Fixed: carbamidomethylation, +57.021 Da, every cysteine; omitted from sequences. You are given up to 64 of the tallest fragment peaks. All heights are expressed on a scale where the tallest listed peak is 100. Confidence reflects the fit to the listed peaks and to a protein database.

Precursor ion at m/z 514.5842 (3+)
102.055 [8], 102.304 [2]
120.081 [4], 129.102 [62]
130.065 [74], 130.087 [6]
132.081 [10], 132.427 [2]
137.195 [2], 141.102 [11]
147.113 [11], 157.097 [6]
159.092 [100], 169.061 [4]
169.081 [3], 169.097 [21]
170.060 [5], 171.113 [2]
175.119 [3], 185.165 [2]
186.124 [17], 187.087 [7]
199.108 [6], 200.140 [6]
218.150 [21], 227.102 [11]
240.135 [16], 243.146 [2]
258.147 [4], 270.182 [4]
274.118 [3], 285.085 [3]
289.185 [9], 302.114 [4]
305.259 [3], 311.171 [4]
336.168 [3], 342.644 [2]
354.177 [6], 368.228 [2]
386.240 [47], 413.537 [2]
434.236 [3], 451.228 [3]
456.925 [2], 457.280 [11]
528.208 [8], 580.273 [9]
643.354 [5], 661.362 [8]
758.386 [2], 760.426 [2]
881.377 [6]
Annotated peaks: 147.113 = y1, 218.150 = y2, 289.185 = y3, 386.240 = y4, 457.280 = y5, 643.354 = y6, 758.386 = y7, 129.102 = y1-H2O, 130.087 = y1-NH3, 200.140 = y2-H2O, 368.228 = y4-H2O, 169.061 = b2-H2O, 354.177 = b4-H2O, 451.228 = b5-H2O, 580.273 = b6-H2O, 881.377 = b8-H2O, 102.055 = a1, 141.102 = internal AP-CO, 169.097 = internal AP, 186.124 = internal GK, 199.108 = internal PE-CO, 227.102 = internal PE, 240.135 = internal APA, 243.146 = internal GGK, 274.118 = internal WD-CO, 302.114 = internal WD, 311.171 = internal APAA, 528.208 = internal PEWD, 159.092 = imm(W)
Leading candidate: EGGKPEWDWAPAAK 0.99
Modifications: none | Formula: C71H100N18O21 | Calculated monoisotopic mass: 1540.7310 Da | Matched intensity: 73% | Cleavages seen: 7 of 13 | Taxon: Cupriavidus necator | Precursor neutral mass: 1540.731 Da

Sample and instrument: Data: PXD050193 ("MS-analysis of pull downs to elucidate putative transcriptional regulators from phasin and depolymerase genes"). Source species: Cupriavidus necator H16. Conditions of this sample: strain: Re2058/pCB113 (derived from H16); material: promoter pull-down eluate from crude protein extract; medium: mineral salts medium with canola oil and urea; treatment: promoter DNA pull-down. The peptides come from proteins digested with trypsin. For these measurements the instrument was Q Exactive HF. These are deconvoluted peaks, so an ion of higher charge, the precursor included, can appear at its 1+ m/z.